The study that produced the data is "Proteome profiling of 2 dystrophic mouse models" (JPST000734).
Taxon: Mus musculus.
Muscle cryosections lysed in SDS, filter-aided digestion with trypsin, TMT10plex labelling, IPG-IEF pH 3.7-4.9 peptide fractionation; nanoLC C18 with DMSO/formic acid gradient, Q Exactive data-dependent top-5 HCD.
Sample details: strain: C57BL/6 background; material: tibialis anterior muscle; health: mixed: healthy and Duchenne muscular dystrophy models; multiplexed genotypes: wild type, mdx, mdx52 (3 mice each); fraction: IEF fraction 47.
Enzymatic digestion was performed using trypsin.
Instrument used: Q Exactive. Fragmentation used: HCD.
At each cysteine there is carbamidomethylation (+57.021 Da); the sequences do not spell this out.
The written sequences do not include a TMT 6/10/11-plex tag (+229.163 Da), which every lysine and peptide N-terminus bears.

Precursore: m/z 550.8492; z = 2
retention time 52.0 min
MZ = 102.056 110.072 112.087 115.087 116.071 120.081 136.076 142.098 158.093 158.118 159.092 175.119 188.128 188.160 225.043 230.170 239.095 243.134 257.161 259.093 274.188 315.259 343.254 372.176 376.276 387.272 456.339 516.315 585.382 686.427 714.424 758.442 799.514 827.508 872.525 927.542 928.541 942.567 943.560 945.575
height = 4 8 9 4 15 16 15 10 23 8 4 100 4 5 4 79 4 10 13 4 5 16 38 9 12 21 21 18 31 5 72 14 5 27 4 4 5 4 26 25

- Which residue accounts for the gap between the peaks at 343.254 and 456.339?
  A residue mass of 113.084, that of leucine or isoleucine (L/I), matches the observed gap of 113.085.

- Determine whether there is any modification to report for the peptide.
  No, none to report.

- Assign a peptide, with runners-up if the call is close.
  1. LLEELVR - 0.99

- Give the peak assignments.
  y1 at 175.119, y2 at 274.188, y3 at 387.272, y4 at 516.315, y6 at 758.442, b1 at 343.254, b2 at 456.339, b3 at 585.382, b4 at 714.424, b5 at 827.508, y1-NH3 at 158.093, y2-NH3 at 257.161, a1 at 315.259, a4 at 686.427, a5 at 799.514, int. LE at 243.134, int. EE at 259.093, int. LEE at 372.176, Imm-E at 102.056, Imm-R-NH3 at 112.087, intact tag at 230.170

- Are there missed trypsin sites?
  No site was missed.